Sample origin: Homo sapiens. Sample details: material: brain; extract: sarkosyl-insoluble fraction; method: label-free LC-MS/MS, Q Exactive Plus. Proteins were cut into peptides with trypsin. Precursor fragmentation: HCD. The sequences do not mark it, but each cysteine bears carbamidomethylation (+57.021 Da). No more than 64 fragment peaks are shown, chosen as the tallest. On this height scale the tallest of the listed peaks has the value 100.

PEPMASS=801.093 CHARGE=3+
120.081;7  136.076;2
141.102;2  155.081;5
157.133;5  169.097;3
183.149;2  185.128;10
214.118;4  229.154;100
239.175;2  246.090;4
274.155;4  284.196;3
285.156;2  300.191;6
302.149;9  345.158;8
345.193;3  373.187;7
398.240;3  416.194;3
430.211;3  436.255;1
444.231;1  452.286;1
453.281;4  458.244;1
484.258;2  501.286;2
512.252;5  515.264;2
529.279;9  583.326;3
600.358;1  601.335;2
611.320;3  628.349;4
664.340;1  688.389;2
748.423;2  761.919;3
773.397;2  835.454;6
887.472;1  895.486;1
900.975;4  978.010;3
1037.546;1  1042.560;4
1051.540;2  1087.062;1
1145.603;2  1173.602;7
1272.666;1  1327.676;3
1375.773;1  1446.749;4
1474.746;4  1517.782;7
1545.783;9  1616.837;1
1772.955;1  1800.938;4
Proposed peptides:
- LAVNMVPFPRLHFFMPGFAPL (99%)
Mods: none | Elemental formula: C118H173N27O23S2 | Monoisotopic mass: 2400.2639 Da | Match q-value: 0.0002 | Residues whose order the peaks leave open: L1-A2, P7-H12, P16-G17, P20-L21
Peak annotations: 229.154: y(2), 300.191: y(3), 601.335: y(6), 887.472: y(15)++, 185.128: b(2), 284.196: b(3), 398.240: b(4), 529.279: b(5), 628.349: b(6), 1375.773: b(12), 688.389: b(12)++, 761.919: b(13)++, 835.454: b(14)++, 1800.938: b(15), 900.975: b(15)++, 978.010: b(17)++, 1051.540: b(18)++, 1087.062: b(19)++, 512.252: b(5)-NH3, 611.320: b(6)-NH3, 157.133: a(2), 501.286: a(5), 600.358: a(6), 1772.955: a(15), 141.102: int(AP-CO), 155.081: int(PG), 169.097: int(AP), 214.118: int(VN), 246.090: int(NM), 285.156: int(AVN), 302.149: int(PGF), 345.158: int(VNM), 373.187: int(PGFA), 416.194: int(AVNM), 748.423: int(PFPRLH), 120.081: immonium F